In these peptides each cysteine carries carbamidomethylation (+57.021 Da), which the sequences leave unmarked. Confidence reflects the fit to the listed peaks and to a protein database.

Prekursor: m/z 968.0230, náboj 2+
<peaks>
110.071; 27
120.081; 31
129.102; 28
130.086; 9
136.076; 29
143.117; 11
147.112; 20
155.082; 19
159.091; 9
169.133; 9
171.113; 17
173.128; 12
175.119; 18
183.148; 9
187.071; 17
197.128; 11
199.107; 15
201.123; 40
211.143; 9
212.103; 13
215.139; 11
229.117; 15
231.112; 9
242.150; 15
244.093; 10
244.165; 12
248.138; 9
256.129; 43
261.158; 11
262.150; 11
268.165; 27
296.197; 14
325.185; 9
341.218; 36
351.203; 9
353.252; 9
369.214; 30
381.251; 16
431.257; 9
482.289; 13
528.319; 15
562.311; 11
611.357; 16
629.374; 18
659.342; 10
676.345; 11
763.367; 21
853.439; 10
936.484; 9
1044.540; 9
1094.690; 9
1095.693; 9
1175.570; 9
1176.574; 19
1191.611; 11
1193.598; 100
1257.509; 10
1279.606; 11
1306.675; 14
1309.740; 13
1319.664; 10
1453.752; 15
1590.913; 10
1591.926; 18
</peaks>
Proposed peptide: TPGIIFIPGYLSNMNGIK
Est. probability: 99%
Next best: none
Theoretical neutral mass: 1934.0336 Da | Precursor error: -1.1 ppm | Share of listed intensity explained: 61% | Backbone bonds with an ion: 10 of 17 | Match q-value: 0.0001 | Protein match: Palmitoyl-protein thioesterase ABHD10, mitochondrial (Abhd10, Q6PE15) | Protein positions: 66-83 | Order not fixed by the main ion series: T1-P2, P8-L11, N13-M14, N15-I17
Interpreted peaks:
<peaks>
110.071; 27 unknown
120.081; 31 F immonium
129.102; 28 y1-H2O
130.086; 9 y1-NH3
136.076; 29 Y immonium
143.117; 11 unknown
147.112; 20 y1
155.082; 19 internal PG
159.091; 9 unknown
169.133; 9 unknown
171.113; 17 a2
173.128; 12 internal LS-CO
175.119; 18 unknown
183.148; 9 internal IP-CO
187.071; 17 unknown
197.128; 11 unknown
199.107; 15 b2
201.123; 40 internal LS
211.143; 9 internal IP
212.103; 13 unknown
215.139; 11 unknown
229.117; 15 unknown
231.112; 9 unknown
242.150; 15 unknown
244.093; 10 unknown
244.165; 12 unknown
248.138; 9 unknown
256.129; 43 b3
261.158; 11 internal IF
262.150; 11 unknown
268.165; 27 internal PGI
296.197; 14 unknown
325.185; 9 unknown
341.218; 36 a4
351.203; 9 b4-H2O
353.252; 9 unknown
369.214; 30 b4
381.251; 16 internal PGII
431.257; 9 y4
482.289; 13 unknown
528.319; 15 internal PGIIF
562.311; 11 unknown
611.357; 16 b6-H2O
629.374; 18 b6
659.342; 10 unknown
676.345; 11 y6
763.367; 21 y7
853.439; 10 unknown
936.484; 9 unknown
1044.540; 9 unknown
1094.690; 9 unknown
1095.693; 9 unknown
1175.570; 9 unknown
1176.574; 19 y11-NH3
1191.611; 11 unknown
1193.598; 100 y11
1257.509; 10 unknown
1279.606; 11 unknown
1306.675; 14 y12
1309.740; 13 unknown
1319.664; 10 unknown
1453.752; 15 y13
1590.913; 10 unknown
1591.926; 18 unknown
</peaks>

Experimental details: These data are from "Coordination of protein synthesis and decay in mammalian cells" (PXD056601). The analysed material came from Mus musculus. Cleaved with trypsin. Tandem mass spectra were obtained on Orbitrap Exploris 480 by means of HCD fragmentation.